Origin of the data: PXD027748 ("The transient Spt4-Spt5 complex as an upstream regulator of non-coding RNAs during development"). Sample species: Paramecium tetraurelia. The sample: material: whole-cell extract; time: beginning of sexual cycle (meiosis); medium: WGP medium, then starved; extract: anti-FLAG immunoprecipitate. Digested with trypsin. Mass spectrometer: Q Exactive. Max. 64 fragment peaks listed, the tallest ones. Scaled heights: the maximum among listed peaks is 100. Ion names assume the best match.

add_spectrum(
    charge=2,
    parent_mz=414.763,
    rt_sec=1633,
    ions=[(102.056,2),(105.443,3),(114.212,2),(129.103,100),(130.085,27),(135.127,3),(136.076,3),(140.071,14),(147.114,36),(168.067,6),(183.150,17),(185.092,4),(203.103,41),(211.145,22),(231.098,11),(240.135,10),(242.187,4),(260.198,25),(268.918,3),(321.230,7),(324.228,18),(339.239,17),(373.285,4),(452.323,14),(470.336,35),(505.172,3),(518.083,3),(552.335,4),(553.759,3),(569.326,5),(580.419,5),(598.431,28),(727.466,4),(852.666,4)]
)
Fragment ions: 102.056: E immonium; 129.103: y1-H2O; 130.085: y1-NH3; 147.114: y1; 183.150: int. PI-CO; 203.103: a2; 211.145: int. PI; 231.098: b2; 242.187: y2-H2O; 260.198: y2; 324.228: int. PIL; 339.239: int. KPI; 373.285: y3; 452.323: y4-H2O; 470.336: y4; 569.326: b5; 598.431: y5; 727.466: y6
Hits:
1) TEKPILK - very strong, 99%
Elemental formula: C38H69N9O11; Matched intensity: 84%; Bond coverage: 6 of 6; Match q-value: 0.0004; Order not fixed by the main ion series: none